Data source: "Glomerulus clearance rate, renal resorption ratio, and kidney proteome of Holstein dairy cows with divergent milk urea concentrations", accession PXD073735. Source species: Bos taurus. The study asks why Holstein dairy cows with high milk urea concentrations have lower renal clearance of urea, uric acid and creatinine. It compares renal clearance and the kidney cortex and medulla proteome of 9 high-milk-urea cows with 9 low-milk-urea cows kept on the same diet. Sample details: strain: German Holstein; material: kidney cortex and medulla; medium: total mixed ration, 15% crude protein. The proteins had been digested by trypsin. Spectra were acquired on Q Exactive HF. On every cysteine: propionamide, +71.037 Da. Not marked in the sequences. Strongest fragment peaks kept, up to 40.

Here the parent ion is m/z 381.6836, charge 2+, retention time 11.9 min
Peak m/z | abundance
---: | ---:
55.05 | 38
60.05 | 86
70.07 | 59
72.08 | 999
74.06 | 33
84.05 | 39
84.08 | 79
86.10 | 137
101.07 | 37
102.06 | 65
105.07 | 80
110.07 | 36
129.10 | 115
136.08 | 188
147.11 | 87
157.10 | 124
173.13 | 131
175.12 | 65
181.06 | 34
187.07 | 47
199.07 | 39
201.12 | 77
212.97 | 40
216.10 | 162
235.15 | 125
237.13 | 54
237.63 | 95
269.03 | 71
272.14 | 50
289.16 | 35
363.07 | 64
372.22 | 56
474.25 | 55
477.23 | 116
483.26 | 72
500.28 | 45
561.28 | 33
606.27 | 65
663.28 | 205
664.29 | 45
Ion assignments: V immonium = 72.08, E-H2O immonium = 84.05, E immonium = 102.06, a2 = 129.10, b2 = 157.10, y1 = 175.12, internal GE = 187.07, y2-NH3 = 272.14, y2 = 289.16, y4 = 477.23, y5 = 606.27
Assignment: VGEGMNR - near certain, 99%
PTMs: none; Formula: C29H51N11O11S; Source protein: Protein-glutamine gamma-glutamyltransferase 2 (TGM2, P51176); Position in protein: 479-485; Observed mass: 761.353 Da; Stretches of unproven order: V1-G2, G4-M5